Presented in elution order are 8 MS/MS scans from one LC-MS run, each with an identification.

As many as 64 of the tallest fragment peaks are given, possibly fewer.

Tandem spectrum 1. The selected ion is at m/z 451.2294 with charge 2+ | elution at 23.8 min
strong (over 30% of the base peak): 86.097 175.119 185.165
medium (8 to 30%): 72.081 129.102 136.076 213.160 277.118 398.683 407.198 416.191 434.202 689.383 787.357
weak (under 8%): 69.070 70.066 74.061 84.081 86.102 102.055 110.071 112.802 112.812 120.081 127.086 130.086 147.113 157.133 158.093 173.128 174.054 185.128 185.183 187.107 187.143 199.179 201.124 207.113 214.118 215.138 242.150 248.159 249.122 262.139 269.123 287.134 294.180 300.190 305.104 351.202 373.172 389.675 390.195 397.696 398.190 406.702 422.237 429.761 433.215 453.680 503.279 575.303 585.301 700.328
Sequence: ISDYAGFK selected as M+1 (very high)
Mods: none; Monoisotopic mass: 899.4389 Da; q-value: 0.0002
Matched peaks: 147.113 = y1, 294.180 = y2, 351.202 = y3, 422.237 = y4, 585.301 = y5, 700.328 = y6, 787.357 = y7, 201.124 = b2, 129.102 = y1-H2O, 130.086 = y1-NH3, 173.128 = a2, 84.081 = K-NH3 immonium, 86.097 = L/I immonium, 120.081 = F immonium, 136.076 = Y immonium

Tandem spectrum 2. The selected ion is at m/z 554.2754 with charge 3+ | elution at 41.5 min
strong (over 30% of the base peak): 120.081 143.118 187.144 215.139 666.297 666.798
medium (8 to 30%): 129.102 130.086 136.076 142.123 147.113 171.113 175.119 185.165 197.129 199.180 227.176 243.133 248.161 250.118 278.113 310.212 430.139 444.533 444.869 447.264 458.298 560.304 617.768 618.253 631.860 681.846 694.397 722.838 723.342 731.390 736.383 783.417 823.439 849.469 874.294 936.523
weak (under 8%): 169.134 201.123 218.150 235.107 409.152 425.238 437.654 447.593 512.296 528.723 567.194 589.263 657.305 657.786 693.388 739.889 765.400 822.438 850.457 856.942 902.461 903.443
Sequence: LTIPGC(+57.02)DHFC(+57.02)PLTK selected as M+2 (very high)
Mods: carbamidomethylation on C6 and carbamidomethylation on C10; Monoisotopic mass: 1657.7956 Da; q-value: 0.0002
Matched peaks: 147.113 = y1, 248.161 = y2, 458.298 = y4, 765.400 = y6, 902.461 = y7, 589.263 = y9(2+), 617.768 = y10(2+), 666.297 = y11(2+), 444.533 = y11(3+), 722.838 = y12(2+), 215.139 = b2, 129.102 = y1-H2O, 130.086 = y1-NH3, 657.786 = y11-NH3(2+), 197.129 = b2-H2O, 310.212 = b3-H2O, 187.144 = a2, 430.139 = int(PGC(+57.02)D), 567.194 = int(PGC(+57.02)DH), 120.081 = F immonium, 444.869 = y11(3+) isotope, 666.798 = y11(2+) isotope, 723.342 = y12(2+) isotope

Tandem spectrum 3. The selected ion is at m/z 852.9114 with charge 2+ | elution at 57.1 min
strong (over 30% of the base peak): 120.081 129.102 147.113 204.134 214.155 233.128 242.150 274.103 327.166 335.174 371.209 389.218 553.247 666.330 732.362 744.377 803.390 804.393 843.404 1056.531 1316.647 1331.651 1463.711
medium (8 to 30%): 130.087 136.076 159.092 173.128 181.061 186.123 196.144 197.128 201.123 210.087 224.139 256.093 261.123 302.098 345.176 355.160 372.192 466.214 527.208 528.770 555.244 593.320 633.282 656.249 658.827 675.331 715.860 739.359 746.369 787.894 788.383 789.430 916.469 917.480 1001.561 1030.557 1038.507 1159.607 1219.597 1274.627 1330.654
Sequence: ESGVGDELIHLSMMGK selected as M+2 (very high)
Mods: none; Monoisotopic mass: 1701.8066 Da; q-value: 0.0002
Matched peaks: 147.113 = y1, 204.134 = y2, 335.174 = y3, 466.214 = y4, 553.247 = y5, 666.330 = y6, 803.390 = y7, 916.469 = y8, 1330.654 = y12, 274.103 = b3, 129.102 = y1-H2O, 130.087 = y1-NH3, 186.123 = y2-H2O, 256.093 = b3-H2O, 355.160 = b4-H2O, 527.208 = b6-H2O, 656.249 = b7-H2O, 1219.597 = b12-H2O, 843.404 = p-NH3(2+), 302.098 = int(GDE), 804.393 = y7 isotope, 917.480 = y8 isotope, 1331.651 = y12 isotope

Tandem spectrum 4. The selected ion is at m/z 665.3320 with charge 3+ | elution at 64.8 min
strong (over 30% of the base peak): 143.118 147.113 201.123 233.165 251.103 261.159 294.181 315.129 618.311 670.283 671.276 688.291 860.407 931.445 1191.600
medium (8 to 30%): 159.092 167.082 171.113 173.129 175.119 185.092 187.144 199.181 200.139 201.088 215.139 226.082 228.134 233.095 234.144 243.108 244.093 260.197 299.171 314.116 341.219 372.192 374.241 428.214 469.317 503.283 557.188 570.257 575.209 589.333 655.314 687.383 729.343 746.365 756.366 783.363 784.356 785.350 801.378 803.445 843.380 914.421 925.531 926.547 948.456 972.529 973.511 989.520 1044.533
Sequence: EMAENLIFIANQDENIK selected as M+2 (very high)
Mods: none; Monoisotopic mass: 1990.9670 Da; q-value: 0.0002
Matched peaks: 147.113 = y1, 260.197 = y2, 374.241 = y3, 503.283 = y4, 618.311 = y5, 746.365 = y6, 860.407 = y7, 931.445 = y8, 1044.533 = y9, 1191.600 = y10, 575.209 = b5, 688.291 = b6, 801.378 = b7, 948.456 = b8, 729.343 = y6-NH3, 843.380 = y7-NH3, 914.421 = y8-NH3, 314.116 = b3-H2O, 670.283 = b6-H2O, 671.276 = b6-NH3, 783.363 = b7-H2O, 784.356 = b7-NH3, 233.095 = a2, 200.139 = int(NL-CO), 201.088 = int(AE), 226.082 = int(EN-H2O), 228.134 = int(NL), 233.165 = int(IF-CO), 243.108 = int(NQ), 244.093 = int(EN), 261.159 = int(IF), 299.171 = int(IAN), 315.129 = int(AEN), 341.219 = int(NLI), 428.214 = int(AENL)

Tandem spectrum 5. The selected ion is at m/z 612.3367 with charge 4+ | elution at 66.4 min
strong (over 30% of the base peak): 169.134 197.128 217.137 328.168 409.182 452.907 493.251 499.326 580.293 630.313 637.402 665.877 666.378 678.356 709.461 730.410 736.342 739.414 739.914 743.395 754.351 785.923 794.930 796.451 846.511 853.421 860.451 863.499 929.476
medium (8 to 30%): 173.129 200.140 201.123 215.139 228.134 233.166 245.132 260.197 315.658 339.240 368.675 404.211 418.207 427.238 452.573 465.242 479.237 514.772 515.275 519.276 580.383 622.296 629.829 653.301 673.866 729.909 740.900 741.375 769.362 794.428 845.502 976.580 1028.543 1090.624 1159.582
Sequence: KPILQGPELNPVMVWIHGGGFR selected as M+1 (very high)
Mods: none; Monoisotopic mass: 2444.3151 Da; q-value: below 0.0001
Matched peaks: 493.251 = y5, 630.313 = y6, 315.658 = y6(2+), 743.395 = y7, 929.476 = y8, 465.242 = y8(2+), 1028.543 = y9, 514.772 = y9(2+), 1159.582 = y10, 580.293 = y10(2+), 629.829 = y11(2+), 678.356 = y12(2+), 452.573 = y12(3+), 339.240 = b3, 580.383 = b5, 637.402 = b6, 863.499 = b8, 976.580 = b9, 1090.624 = b10, 328.168 = int(PVM), 427.238 = int(PVMV), 452.907 = y12(3+) isotope, 515.275 = y9(2+) isotope

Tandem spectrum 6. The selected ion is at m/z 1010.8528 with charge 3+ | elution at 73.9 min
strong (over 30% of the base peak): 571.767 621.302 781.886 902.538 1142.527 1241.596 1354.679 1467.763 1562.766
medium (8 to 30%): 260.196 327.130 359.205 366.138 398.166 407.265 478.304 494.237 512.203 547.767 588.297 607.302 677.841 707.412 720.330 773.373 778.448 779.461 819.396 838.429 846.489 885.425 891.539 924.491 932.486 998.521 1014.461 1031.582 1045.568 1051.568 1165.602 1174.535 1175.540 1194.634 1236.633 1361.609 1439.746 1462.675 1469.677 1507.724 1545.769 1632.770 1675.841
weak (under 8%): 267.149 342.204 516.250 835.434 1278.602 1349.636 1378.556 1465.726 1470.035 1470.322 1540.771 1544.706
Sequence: FFQPHEVEQVLLPDNANC(+57.02)LATQAFLK selected as M+1 (high)
Mods: carbamidomethylation on C18; Monoisotopic mass: 3028.5117 Da; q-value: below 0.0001
Matched peaks: 260.196 = y2, 407.265 = y3, 478.304 = y4, 707.412 = y6, 778.448 = y7, 891.539 = y8, 1051.568 = y9, 1165.602 = y10, 1236.633 = y11, 1465.726 = y13, 1562.766 = y14, 781.886 = y14(2+), 1675.841 = y15, 838.429 = y15(2+), 885.425 = b7, 1014.461 = b8, 1142.527 = b9, 571.767 = b9(2+), 1241.596 = b10, 621.302 = b10(2+), 1354.679 = b11, 677.841 = b11(2+), 1467.763 = b12, 773.373 = y14-NH3(2+), 267.149 = a2, 327.130 = int(PDN), 398.166 = int(PDNA), 720.330 = int(PHEVEQ)

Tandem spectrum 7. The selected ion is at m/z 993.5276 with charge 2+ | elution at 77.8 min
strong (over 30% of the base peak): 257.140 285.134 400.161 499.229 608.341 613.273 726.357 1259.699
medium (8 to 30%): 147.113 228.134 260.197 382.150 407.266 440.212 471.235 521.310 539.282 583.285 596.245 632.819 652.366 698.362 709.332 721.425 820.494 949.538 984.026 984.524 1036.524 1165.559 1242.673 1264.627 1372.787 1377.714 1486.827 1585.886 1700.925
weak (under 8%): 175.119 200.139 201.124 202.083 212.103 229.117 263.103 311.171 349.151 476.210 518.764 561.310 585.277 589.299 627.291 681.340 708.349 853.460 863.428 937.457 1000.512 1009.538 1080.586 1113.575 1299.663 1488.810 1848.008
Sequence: HFDVNLPNVEVISNFLK selected as M+1 (very high)
Mods: none; Monoisotopic mass: 1984.0418 Da; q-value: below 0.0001
Matched peaks: 147.113 = y1, 260.197 = y2, 407.266 = y3, 521.310 = y4, 608.341 = y5, 721.425 = y6, 820.494 = y7, 949.538 = y8, 1259.699 = y11, 1372.787 = y12, 1486.827 = y13, 1585.886 = y14, 1700.925 = y15, 285.134 = b2, 400.161 = b3, 499.229 = b4, 613.273 = b5, 726.357 = b6, 937.457 = b8, 1036.524 = b9, 518.764 = b9(2+), 1165.559 = b10, 583.285 = b10(2+), 1264.627 = b11, 632.819 = b11(2+), 1377.714 = b12, 863.428 = b15(2+), 1242.673 = y11-NH3, 382.150 = b3-H2O, 596.245 = b5-NH3, 708.349 = b6-H2O, 709.332 = b6-NH3, 257.140 = a2, 471.235 = a4, 585.277 = a5, 698.362 = a6, 984.026 = p-H2O(2+), 984.524 = p-NH3(2+), 200.139 = int(NL-CO), 201.124 = int(IS), 202.083 = int(SN), 212.103 = int(PN), 228.134 = int(NL), 229.117 = int(VE), 263.103 = int(FD), 311.171 = int(PNV), 349.151 = int(SNF), 440.212 = int(PNVE), 539.282 = int(PNVEV), 652.366 = int(PNVEVI)

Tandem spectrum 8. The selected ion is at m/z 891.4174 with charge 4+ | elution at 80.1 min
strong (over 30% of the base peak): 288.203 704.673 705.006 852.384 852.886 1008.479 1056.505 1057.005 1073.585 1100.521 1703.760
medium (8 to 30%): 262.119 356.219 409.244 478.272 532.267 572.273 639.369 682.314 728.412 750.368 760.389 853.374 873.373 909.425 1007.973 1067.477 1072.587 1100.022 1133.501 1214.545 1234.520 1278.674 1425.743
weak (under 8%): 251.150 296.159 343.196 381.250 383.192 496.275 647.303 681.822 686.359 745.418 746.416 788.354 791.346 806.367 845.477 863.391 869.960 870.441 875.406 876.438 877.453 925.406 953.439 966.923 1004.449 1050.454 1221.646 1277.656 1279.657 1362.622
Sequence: TIQNDSFFNFFSPPTIPEDTKEEDLDEDLR selected as M+3 (very high)
Mods: none; Monoisotopic mass: 3558.6315 Da; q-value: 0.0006
Matched peaks: 288.203 = y2, 532.267 = y4, 647.303 = y5, 760.389 = y6, 875.406 = y7, 1004.449 = y8, 1133.501 = y9, 1362.622 = y11, 681.822 = y11(2+), 1703.760 = y14, 852.384 = y14(2+), 1007.973 = y17(2+), 1056.505 = y18(2+), 704.673 = y18(3+), 1100.022 = y19(2+), 343.196 = b3, 572.273 = b5, 806.367 = b7, 953.439 = b8, 1067.477 = b9, 1214.545 = b10, 788.354 = b7-H2O, 1050.454 = b9-NH3, 296.159 = int(PPT), 383.192 = int(SPPT), 409.244 = int(PPTI), 705.006 = y18(3+) isotope, 852.886 = y14(2+) isotope, 1008.479 = y17(2+) isotope, 1057.005 = y18(2+) isotope, 1100.521 = y19(2+) isotope

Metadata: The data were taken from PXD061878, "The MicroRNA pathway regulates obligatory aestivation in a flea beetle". The sample is from Psylliodes chrysocephalus. Enzyme: trypsin. The spectra come from Q Exactive, and fragmentation was by HCD.